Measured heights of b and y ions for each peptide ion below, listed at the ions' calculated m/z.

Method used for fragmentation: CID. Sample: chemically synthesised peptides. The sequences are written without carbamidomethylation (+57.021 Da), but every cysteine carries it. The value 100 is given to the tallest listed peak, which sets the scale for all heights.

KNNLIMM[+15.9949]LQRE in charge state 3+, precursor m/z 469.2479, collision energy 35
974.516  3 b8
936.464  1 y7
861.432  13 b7
823.380  25 y6
714.397  24 b6
692.340  47 y5
639.321  12 y10++
629.842  78 b10++
583.356  92 b5
582.299  6 y9++
551.791  34 b9++
545.304  77 y4
525.278  2 y8++
487.762  27 b8++
470.272  1 b4
468.736  1 y7++
432.220  74 y3
431.220  62 b7++
412.194  100 y6++
357.702  17 b6++
357.188  4 b3
346.673  38 y5++
304.162  36 y2
292.182  16 b5++
273.156  8 y4++
243.145  4 b2
216.614  2 y3++
152.584  1 y2++
148.060  11 y1

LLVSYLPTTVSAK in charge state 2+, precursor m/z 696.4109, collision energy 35
1278.730  1 y12
1245.709  2 b12
1174.672  2 b11
1165.646  44 y11
1087.640  7 b10
1066.578  78 y10
988.571  2 b9
979.546  38 y9
887.524  2 b8
816.483  100 y8
786.476  25 b7
703.398  87 y7
689.423  15 b6
639.869  2 y12++
606.346  7 y6
583.327  29 y11++
576.339  35 b5
505.298  3 y5
490.277  1 y9++
413.276  8 b4
404.250  7 y4
352.203  1 y7++
326.244  13 b3
305.182  10 y3
227.175  17 b2
218.150  1 y2

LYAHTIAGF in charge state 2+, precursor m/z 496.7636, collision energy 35
879.436  7 y8
827.441  61 b8
770.420  100 b7
716.373  50 y7
699.382  61 b6
645.336  4 y6
586.298  5 b5
508.277  4 y5
485.251  12 b4
440.222  3 y8++
414.224  21 b8++
407.229  4 y4
385.713  3 b7++
358.690  1 y7++
350.195  1 b6++
348.192  2 b3
323.171  1 y6++
294.145  27 y3
293.653  1 b5++
277.155  15 b2
243.129  1 b4++
223.108  62 y2
166.086  52 y1

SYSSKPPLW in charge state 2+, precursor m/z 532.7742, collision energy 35
977.509  1 y8
860.451  22 b8
814.446  100 y7
747.367  1 b7
727.414  16 y6
650.314  1 b6
640.382  6 y5
553.262  11 b5
512.287  23 y4
489.258  1 y8++
425.167  3 b4
415.234  1 y3
407.727  3 y7++
364.211  1 y6++
338.135  7 b3
325.661  1 b6++
318.181  1 y2
277.134  1 b5++
251.103  35 b2
205.097  11 y1

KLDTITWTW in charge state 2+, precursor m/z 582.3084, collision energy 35
1035.515  1 y8
959.520  100 b8
922.430  2 y7
858.472  57 b7
807.404  4 y6
706.356  5 y5
672.393  29 b6
593.272  27 y4
571.345  81 b5
492.224  24 y3
480.263  9 b8++
458.261  6 b4
429.740  1 b7++
357.213  5 b3
306.145  55 y2
286.176  1 b5++
242.186  2 b2
205.097  37 y1

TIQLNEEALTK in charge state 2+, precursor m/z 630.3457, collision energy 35
1113.579  7 b10
1045.552  62 y9
1012.531  16 b9
917.494  33 y8
899.447  4 b8
828.410  4 b7
804.410  29 y7
699.367  3 b6
690.367  8 y6
579.822  4 y10++
570.325  3 b5
561.324  9 y5
523.280  100 y9++
459.251  15 y8++
456.282  12 b4
432.282  8 y4
402.709  1 y7++
361.245  12 y3
345.687  1 y6++
343.198  20 b3
281.166  1 y5++
248.160  20 y2
215.139  9 b2

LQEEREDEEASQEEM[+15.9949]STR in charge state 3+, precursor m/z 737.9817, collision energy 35
1702.704  1 b14
1573.661  1 b13
1444.619  3 b12
1427.559  1 y12
1316.560  10 b11
1312.532  1 y11
1229.528  31 b10
1183.490  3 y10
1158.491  23 b9
1054.447  14 y9
1049.927  4 y17++
1029.448  14 b8
1019.413  27 b17++
985.898  35 y16++
983.410  57 y8
968.889  33 b16++
925.373  51 b15++
921.376  9 y15++
900.406  8 b7
896.378  37 y7
856.855  3 y14++
851.856  38 b14++
787.334  86 b13++
785.379  4 b6
778.805  21 y13++
768.319  94 y6
722.813  63 b12++
714.283  26 y12++
658.784  34 b11++
656.770  5 y11++
656.336  5 b5
639.277  77 y5
615.268  100 b10++
592.248  7 y10++
579.749  21 b9++
527.727  17 y9++
515.228  9 b8++
510.234  36 y4
500.235  1 b4
492.209  31 y8++
450.707  3 b7++
448.693  12 y7++
384.663  2 y6++
371.193  3 b3
363.199  26 y3
320.142  1 y5++
276.167  8 y2
242.150  8 b2

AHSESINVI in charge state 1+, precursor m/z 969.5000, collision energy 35
898.463  1 y8
838.405  100 b8
761.404  2 y7
739.337  13 b7
674.372  2 y6
625.294  12 b6
545.329  1 y5
512.210  3 b5
458.297  1 y4
425.178  5 b4
296.135  1 b3